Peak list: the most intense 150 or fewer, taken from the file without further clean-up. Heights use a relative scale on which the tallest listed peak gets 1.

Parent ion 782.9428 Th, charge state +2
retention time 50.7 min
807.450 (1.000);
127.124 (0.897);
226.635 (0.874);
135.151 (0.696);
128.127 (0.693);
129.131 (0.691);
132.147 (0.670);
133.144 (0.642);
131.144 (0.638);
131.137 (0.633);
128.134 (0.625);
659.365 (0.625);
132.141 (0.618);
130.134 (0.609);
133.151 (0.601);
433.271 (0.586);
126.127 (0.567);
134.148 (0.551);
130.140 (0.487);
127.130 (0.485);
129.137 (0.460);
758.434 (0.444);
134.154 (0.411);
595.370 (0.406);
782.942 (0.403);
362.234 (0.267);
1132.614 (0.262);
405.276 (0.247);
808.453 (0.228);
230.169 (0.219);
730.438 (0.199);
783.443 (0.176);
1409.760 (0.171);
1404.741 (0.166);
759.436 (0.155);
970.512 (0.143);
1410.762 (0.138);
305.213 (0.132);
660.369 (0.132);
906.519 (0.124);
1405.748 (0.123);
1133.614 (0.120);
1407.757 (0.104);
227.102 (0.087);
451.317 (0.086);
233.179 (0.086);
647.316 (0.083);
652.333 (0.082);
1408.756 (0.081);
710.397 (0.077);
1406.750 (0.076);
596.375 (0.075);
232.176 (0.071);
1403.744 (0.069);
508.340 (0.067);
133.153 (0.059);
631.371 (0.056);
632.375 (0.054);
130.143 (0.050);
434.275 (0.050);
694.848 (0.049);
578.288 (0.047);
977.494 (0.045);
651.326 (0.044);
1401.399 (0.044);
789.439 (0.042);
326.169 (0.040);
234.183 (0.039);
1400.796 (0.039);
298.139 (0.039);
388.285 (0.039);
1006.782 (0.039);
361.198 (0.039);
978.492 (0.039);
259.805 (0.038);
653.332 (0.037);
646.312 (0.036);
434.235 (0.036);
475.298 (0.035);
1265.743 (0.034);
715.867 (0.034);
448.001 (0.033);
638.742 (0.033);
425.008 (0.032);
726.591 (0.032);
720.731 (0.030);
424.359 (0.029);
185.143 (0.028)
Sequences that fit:
  [+304.2071]-GAPEVPDSGK[+304.2071] [99%]
Modified residues: a TMTpro tag on the N-terminus and a TMTpro tag on K10 | Theoretical neutral mass: 1563.8754 Da | Error: -2.8 ppm | Bond coverage: 8 of 9 | Measured neutral mass: 1563.871 Da | Order not shown by the fragments: P3-E4
Fragment assignments: reporter ion (126.13), reporter ion (127.12), reporter ion (127.13), reporter ion (128.13), reporter ion (128.13), reporter ion (129.13), reporter ion (129.14), reporter ion (130.13), reporter ion (130.14), reporter ion (130.14), reporter ion (131.14), reporter ion (131.14), reporter ion (132.14), reporter ion (132.15), reporter ion (133.14), reporter ion (133.15), reporter ion (133.15), reporter ion (134.15), reporter ion (134.15), reporter ion (135.15), internal-PE (227.10), internal-APE (298.14), tag ion (305.21), internal-PEV (326.17), b1 (362.23), a2 (405.28), b2 (433.27), b2 13C (434.28), y1 (451.32), y2 (508.34), y3 (595.37), y3 13C (596.38), a4 (631.37), b4 (659.37), b4 13C (660.37), y4 (710.40), a5 (730.44), b5 (758.43), b5 13C (759.44), prec 2+ (782.94), prec 2+ 13C (783.44), y5-H2O (789.44), y5 (807.45), y5 13C (808.45), y6 (906.52), b7 (970.51), y8 (1132.61), y8 13C (1133.61)

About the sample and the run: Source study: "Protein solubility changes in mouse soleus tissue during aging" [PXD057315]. The material is from Mus musculus. Recorded for this sample: run type: fraction series; material: soleus muscle; fraction: 54. The sample was digested using trypsin. The mass spectrometer used was Orbitrap Exploris 480, with HCD as the fragmentation method.